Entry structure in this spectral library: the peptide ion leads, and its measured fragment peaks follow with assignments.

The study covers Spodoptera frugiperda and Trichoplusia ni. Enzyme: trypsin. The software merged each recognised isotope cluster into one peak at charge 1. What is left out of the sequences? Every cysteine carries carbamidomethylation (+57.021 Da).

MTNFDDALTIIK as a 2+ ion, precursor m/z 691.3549
120.081 : 7 "F immonium",
129.103 : 5 "y1-18",
130.086 : 5 "y1-17",
147.113 : 18 "y1",
160.079 : 55,
198.087 : 4 "internal TN-18",
205.101 : 47 "a2",
215.085 : 15 "b2-18",
215.139 : 4 "internal LT",
216.098 : 16 "internal TN",
233.096 : 28 "b2",
234.124 : 21 "internal NF-28",
260.197 : 25 "y2",
262.119 : 7 "internal NF",
302.099 : 5 "internal DDA",
318.144 : 4,
329.128 : 21 "b3-18",
347.138 : 17 "b3",
373.282 : 16 "y3",
383.192 : 6,
401.205 : 4 "internal DALT",
415.184 : 4 "internal DDAL",
449.170 : 4 "internal FDDA",
461.168 : 5,
466.213 : 6,
474.329 : 36 "y4",
492.172 : 4 "internal NFDD",
496.280 : 7,
498.221 : 17,
516.230 : 10,
546.183 : 4,
563.209 : 7,
587.414 : 18 "y5",
611.305 : 14,
629.317 : 5,
645.290 : 9,
658.451 : 27 "y6",
663.299 : 4,
676.296 : 3,
742.296 : 7,
758.373 : 6,
759.330 : 19,
773.478 : 43 "y7",
777.348 : 10,
843.359 : 4,
855.391 : 4,
870.505 : 3,
872.417 : 9,
888.505 : 100 "y8",
890.407 : 4,
956.429 : 3,
991.420 : 5 "b9-18",
1017.560 : 4 "y9-18",
1035.574 : 81 "y9",
1045.561 : 13,
1114.566 : 4,
1115.567 : 5,
1132.592 : 19 "y10-17",
1149.616 : 81 "y10",
1215.627 : 4,
1233.640 : 11 "y11-17",
1243.623 : 4,
1250.666 : 32 "y11",
1261.636 : 9
Probability: 0.99